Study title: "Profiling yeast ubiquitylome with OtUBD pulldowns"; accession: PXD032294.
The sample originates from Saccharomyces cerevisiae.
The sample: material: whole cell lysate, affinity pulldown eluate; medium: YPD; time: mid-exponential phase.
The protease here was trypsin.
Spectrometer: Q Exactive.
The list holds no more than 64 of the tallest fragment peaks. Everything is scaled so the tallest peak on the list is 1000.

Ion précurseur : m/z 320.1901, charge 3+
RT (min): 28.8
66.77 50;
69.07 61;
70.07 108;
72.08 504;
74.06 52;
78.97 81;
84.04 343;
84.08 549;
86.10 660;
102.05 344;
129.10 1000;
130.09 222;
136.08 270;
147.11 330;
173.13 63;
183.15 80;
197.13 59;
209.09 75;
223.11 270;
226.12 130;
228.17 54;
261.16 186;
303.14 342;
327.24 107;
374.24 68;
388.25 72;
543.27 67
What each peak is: 147.11 is y1+, 74.06 is y1++, 261.16 is y2+, 374.24 is y3+, 228.17 is b2+, 327.24 is b3+, 129.10 is y1-H2O+, 130.09 is y1-NH3+, 72.08 is imm. V, 84.04 is imm. E-H2O, 84.08 is imm. K-NH3, 86.10 is imm. L/I, 102.05 is imm. E
Proposed peptide: KVVEEINK (near certain, 99%)
Modified residues: none; Elemental formula: C42H75N11O14; Calculated monoisotopic mass: 957.5495 Da; Error: -1.1 ppm; Explained intensity: 72%; Backbone bonds with an ion: 5 of 7; Protein: Protein SCP160 (SCP160, P06105); Protein positions: 924-931; Species: Saccharomyces cerevisiae; Precursor neutral mass: 957.548 Da; Residues whose order the peaks leave open: K1-V2